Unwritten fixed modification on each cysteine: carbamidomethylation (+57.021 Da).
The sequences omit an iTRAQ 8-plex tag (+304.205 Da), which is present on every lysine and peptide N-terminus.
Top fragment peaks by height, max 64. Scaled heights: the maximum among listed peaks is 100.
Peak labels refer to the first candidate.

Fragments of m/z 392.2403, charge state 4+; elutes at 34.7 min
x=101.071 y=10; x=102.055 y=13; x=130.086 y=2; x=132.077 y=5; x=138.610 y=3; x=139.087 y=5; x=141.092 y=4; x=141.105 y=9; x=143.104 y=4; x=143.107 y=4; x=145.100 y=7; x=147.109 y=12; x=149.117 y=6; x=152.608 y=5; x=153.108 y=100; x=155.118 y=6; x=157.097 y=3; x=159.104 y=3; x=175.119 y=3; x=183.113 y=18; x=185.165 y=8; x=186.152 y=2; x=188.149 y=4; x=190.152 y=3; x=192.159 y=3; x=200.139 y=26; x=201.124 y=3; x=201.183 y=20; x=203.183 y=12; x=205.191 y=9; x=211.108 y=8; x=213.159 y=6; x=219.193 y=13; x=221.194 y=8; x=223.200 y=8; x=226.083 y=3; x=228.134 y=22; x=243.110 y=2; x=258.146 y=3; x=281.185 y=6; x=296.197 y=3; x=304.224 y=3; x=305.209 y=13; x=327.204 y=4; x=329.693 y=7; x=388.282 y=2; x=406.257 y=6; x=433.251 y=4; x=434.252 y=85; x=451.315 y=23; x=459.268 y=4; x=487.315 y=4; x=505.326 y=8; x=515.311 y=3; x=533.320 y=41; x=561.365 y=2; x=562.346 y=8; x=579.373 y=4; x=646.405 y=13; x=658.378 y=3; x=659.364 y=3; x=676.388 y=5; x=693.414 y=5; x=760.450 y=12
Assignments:
  451.315 y1 +K
  579.373 y2 +Q
  693.414 y3 +N
  434.252 b1 +E
  533.320 b2 +V
  646.405 b3 +L
  760.450 b4 +N
  561.365 y2-H2O
  562.346 y2-NH3
  676.388 y3-NH3
  515.311 b2-H2O
  406.257 a1
  505.326 a2
  101.071 imm Q
  102.055 imm E
  305.209 intact tag
Best hit: EVLNINQK, high
Modified residues: only the fixed ones; Chemical formula: C55[13C]14H120N18[15N]2O20; Monoisotopic mass: 1564.9398 Da; Intensity explained: 38%; Bond coverage: 7 of 7; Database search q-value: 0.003; Precursor neutral mass: 1564.932 Da; Stretches of unproven order: none

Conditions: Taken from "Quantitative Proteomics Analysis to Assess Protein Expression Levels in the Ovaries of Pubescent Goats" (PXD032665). The material is from Capra hircus. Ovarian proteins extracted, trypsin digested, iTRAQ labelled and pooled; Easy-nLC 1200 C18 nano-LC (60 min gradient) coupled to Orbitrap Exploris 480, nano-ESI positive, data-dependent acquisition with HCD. Conditions of this sample: strain: Anhui white goat; material: ovary; itraq mix: prepubertal and pubertal ovaries. Enzymatic digestion was performed using trypsin.